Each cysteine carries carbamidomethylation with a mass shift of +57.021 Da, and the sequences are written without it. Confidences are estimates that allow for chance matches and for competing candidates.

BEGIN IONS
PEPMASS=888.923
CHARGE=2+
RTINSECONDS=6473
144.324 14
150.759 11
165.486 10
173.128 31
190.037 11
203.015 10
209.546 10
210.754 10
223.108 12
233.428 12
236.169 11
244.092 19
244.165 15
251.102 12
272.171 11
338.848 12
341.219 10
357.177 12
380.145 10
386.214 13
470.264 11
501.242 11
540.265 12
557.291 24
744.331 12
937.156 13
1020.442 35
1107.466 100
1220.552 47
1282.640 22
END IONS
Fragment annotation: a_2 = 173.13; int(EN) = 244.09; y_2 = 272.17; int(NLI) = 341.22; int(LEN) = 357.18; y_3 = 386.21; int(LENL) = 470.26; y_4 = 501.24; b_5-NH3 = 540.27; b_5 = 557.29; y_6 = 744.33; y_8 = 1020.44; y_9 = 1107.47; y_10 = 1220.55
Plausible peptides:
- SLENLISFEENDNPR: 0.99
Bonds covered: 7 of 14; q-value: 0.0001; Protein: RING-type E3 ubiquitin transferase (trim25, A0A671TF56); Position in protein: 401-415; Species: Sparus aurata; Measured neutral mass: 1775.831 Da

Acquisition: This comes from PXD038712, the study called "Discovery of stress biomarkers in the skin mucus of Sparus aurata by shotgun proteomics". The sample was sourced from Sparus aurata. Experimental condition: material: skin mucus; treatment: hypoxia. Enzyme: trypsin. Instrument used: Q Exactive.